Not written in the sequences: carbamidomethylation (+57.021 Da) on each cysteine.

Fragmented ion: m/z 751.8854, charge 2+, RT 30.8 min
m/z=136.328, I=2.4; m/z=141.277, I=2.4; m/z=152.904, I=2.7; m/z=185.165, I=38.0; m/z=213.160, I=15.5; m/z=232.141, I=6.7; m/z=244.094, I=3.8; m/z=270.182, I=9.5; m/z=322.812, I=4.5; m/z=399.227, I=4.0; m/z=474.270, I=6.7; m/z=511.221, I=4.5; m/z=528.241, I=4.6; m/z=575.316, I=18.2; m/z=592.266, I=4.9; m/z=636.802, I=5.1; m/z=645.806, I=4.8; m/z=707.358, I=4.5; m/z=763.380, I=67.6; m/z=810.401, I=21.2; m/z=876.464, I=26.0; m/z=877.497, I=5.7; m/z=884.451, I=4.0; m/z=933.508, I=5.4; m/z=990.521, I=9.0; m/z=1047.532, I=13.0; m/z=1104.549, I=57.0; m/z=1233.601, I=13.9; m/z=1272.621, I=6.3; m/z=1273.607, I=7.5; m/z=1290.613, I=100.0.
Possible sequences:
* VIGEGGNLGMTQ[+0.9840]LGR - probable, 95%
Modifications: deamidation on Q12
Molecular formula: C62H107N19O22S
Theoretical neutral mass: 1501.7559 Da
Error: +0.2 ppm
Backbone bonds with an ion: 10 of 14
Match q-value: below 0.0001
Source protein: NAD-specific glutamate dehydrogenase (gdhB, A0A0D8FYP6)
Location: 1107-1121
Protein's organism: Ferrimicrobium acidiphilum
Residues the ladder does not order: V1-I2, G9-M10, Q12-L13, G14-R15
Annotation: a2 at 185.165 | b2 at 213.160 | y2 at 232.141 | int. GEG at 244.094 | b3 at 270.182 | b4 at 399.227 | y4 at 474.270 | y5 at 575.316 | y13-H2O^2+ at 636.802 | y13^2+ at 645.806 | y7 at 763.380 | y8 at 876.464 | y9 at 990.521 | y10 at 1047.532 | y11 at 1104.549 | y12 at 1233.601 | y13-H2O at 1272.621 | y13-NH3 at 1273.607 | y13 at 1290.613

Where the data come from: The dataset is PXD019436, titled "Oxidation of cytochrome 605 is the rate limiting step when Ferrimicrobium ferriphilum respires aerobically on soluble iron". The sample under study is from Ferrimicrobium acidiphilum DSM 19497. Sample details: strain: DSM 19497; material: cells. The digestion used trypsin. Spectra were acquired by HCD fragmentation; the instrument was Orbitrap Fusion.